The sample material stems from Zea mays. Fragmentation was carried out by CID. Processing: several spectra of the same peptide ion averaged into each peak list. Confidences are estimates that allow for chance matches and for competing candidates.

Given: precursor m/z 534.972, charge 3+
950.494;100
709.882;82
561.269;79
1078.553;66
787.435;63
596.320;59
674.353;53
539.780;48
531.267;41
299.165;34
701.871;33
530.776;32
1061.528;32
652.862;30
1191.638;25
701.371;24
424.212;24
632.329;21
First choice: ALNLIQYLLHNYK, probability 0.99
Modifications: none
Formula: C76H119N19O19
Theoretical neutral mass: 1601.8930 Da
Matched intensity: 94%
Bond coverage: 9 of 12
Order not shown by the fragments: A1-L2, N11-K13
Assignments:
mz,ion
424.212,y3
561.269,y4
674.353,y5
787.435,y6
950.494,y7
1078.553,y8
539.780,y8++
1191.638,y9
596.320,y9++
652.862,y10++
709.882,y11++
299.165,b3
1061.528,y8-NH3
531.267,y8-NH3++
701.371,y11-NH3++
701.871,y11-NH3++ iso1